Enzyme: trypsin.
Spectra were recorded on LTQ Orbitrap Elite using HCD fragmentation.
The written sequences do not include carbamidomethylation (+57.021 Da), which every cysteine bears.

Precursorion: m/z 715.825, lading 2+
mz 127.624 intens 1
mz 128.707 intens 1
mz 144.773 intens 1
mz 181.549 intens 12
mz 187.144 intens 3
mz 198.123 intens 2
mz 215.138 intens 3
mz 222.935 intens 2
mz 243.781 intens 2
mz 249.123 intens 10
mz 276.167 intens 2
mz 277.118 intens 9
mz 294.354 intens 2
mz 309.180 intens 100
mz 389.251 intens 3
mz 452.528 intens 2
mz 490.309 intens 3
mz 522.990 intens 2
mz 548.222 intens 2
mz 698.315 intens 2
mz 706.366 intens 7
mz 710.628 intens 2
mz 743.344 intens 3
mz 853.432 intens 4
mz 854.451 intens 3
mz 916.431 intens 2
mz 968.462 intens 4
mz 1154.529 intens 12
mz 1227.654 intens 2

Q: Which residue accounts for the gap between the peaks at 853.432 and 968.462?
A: The interval measures 115.030 and matches aspartate (D), residue mass 115.027.

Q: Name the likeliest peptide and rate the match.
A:
* FEGEDFSETLTR (0.99)

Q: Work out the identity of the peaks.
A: a2 249.12, y2 276.17, b2 277.12, y3 389.25, y6 706.37, y7 853.43, y8 968.46, y10 1154.53

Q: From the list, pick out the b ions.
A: b2.

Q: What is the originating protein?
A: Endoplasmic reticulum chaperone BiP (Hspa5, P20029), residues 314 to 325.

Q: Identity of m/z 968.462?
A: You are looking at y8 at m/z 968.462, which corresponds to the last 8 residues (DFSETLTR), charge 1+.

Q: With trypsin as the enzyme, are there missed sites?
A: No missed sites.